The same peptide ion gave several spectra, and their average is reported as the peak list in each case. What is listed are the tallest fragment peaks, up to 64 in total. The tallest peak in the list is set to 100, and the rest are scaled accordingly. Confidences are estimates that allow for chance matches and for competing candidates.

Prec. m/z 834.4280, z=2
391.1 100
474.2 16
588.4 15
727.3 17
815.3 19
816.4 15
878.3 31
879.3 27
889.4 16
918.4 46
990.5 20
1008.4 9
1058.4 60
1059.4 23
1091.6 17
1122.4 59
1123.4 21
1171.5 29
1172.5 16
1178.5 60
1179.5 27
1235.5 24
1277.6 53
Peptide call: NYIVSTTTEANIVDK, almost certain
Modified residues: none
Elemental formula: C72H118N18O27
Calculated monoisotopic mass: 1666.8414 Da
Backbone bonds with an ion: 7 of 14
Order not shown by the fragments: N1-I3, T8-A10, I12-K15
Annotation:
391.1 100 b3+
474.2 16 y4+
588.4 15 y5+
727.3 17 none
815.3 19 none
816.4 15 none
878.3 31 none
879.3 27 none
889.4 16 y8+
918.4 46 none
990.5 20 y9+
1008.4 9 none
1058.4 60 none
1059.4 23 none
1091.6 17 y10+
1122.4 59 none
1123.4 21 none
1171.5 29 none
1172.5 16 none
1178.5 60 y11+
1179.5 27 y11+ M+1
1235.5 24 none
1277.6 53 y12+

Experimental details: Organism: Zea mays. Fragmentation by HCD. Low-resolution MS/MS; allow 0.5 m/z on fragment masses.